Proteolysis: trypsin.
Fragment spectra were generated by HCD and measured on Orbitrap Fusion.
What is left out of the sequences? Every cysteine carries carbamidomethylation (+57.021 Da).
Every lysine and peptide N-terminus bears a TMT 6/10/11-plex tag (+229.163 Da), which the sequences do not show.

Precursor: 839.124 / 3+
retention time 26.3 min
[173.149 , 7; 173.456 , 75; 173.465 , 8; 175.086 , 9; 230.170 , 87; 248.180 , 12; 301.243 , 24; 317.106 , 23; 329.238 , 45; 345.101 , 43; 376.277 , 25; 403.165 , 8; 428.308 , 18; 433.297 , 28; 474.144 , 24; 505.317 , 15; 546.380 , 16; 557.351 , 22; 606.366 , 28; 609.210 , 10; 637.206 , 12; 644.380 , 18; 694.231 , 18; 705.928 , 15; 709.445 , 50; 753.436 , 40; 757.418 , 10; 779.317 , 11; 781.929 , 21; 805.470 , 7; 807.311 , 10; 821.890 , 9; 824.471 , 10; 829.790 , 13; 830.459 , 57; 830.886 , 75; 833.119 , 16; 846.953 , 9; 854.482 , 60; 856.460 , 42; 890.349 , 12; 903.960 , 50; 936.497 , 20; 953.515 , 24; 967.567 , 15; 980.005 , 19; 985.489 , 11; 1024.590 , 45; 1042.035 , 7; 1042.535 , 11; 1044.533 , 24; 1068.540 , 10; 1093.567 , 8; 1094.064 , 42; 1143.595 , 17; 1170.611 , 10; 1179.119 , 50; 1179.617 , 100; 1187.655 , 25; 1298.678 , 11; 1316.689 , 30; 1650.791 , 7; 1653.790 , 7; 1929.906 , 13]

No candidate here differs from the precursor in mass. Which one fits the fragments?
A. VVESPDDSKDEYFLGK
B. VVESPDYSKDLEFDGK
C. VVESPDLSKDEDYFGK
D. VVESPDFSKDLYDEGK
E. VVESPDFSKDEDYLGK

E - VVESPDFSKDEDYLGK. The counts of b and y ions that match are 15 for A, 13 for B, 13 for C, 16 for D and 21 for E.

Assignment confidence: high
Peak identities: 230.170 cleaved tag, 301.243 a1+, 329.238 b1+, 376.277 y1+, 428.308 b2+, 433.297 y2+, 546.380 y3+, 557.351 b3+, 644.380 b4+, 709.445 y4+, 781.929 b10++, 824.471 y5+, 830.459 y10++, 833.119 parent-H2O+++, 856.460 b6+, 903.960 b12++, 936.497 y12++, 953.515 y6+, 980.005 y13++, 985.489 b13++, 1042.035 b14++, 1042.535 b14++ iso1, 1044.533 y14++, 1068.540 y7+, 1094.064 y15++